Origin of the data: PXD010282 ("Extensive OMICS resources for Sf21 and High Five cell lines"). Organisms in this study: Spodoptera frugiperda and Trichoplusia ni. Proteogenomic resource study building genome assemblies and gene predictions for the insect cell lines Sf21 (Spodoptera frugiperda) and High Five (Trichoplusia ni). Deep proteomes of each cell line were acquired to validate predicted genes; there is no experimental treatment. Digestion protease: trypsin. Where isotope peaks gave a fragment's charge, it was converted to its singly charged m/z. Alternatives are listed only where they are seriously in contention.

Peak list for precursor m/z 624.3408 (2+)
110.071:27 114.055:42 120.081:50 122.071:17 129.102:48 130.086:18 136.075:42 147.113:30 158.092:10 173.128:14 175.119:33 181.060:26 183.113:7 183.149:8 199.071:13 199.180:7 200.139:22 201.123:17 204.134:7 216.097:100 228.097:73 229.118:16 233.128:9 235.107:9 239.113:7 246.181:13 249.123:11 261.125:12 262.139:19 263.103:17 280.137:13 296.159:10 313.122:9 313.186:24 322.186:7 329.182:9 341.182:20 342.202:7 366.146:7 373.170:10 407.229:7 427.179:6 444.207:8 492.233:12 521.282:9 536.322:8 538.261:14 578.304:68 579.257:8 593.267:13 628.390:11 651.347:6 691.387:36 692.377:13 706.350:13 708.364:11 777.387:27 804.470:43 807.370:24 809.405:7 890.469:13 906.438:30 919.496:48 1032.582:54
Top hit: SQLDLLGAQFR
Reliability: 99%
PTMs: none | Molecular formula: C55H90N16O17 | Calculated mass: 1246.6670 Da | Explained intensity: 38% | Order not shown by the fragments: S1-Q2, A8-Q9
Explained peaks:
110.071 27 unassigned
114.055 42 unassigned
120.081 50 immonium F
122.071 17 unassigned
129.102 48 unassigned
130.086 18 unassigned
136.075 42 unassigned
147.113 30 unassigned
158.092 10 y1-NH3
173.128 14 unassigned
175.119 33 y1
181.060 26 unassigned
183.113 7 unassigned
183.149 8 unassigned
199.071 13 b2-NH3
199.180 7 unassigned
200.139 22 unassigned
201.123 17 unassigned
204.134 7 unassigned
216.097 100 b2
228.097 73 unassigned
229.118 16 unassigned
233.128 9 unassigned
235.107 9 unassigned
239.113 7 unassigned
246.181 13 unassigned
249.123 11 unassigned
261.125 12 unassigned
262.139 19 unassigned
263.103 17 unassigned
280.137 13 unassigned
296.159 10 unassigned
313.122 9 unassigned
313.186 24 unassigned
322.186 7 y2
329.182 9 b3
341.182 20 unassigned
342.202 7 int(LDL)
366.146 7 unassigned
373.170 10 unassigned
407.229 7 unassigned
427.179 6 b4-NH3
444.207 8 b4
492.233 12 unassigned
521.282 9 y4
536.322 8 unassigned
538.261 14 unassigned
578.304 68 y5
579.257 8 unassigned
593.267 13 unassigned
628.390 11 unassigned
651.347 6 unassigned
691.387 36 y6
692.377 13 unassigned
706.350 13 unassigned
708.364 11 unassigned
777.387 27 unassigned
804.470 43 y7
807.370 24 unassigned
809.405 7 unassigned
890.469 13 unassigned
906.438 30 unassigned
919.496 48 y8
1032.582 54 y9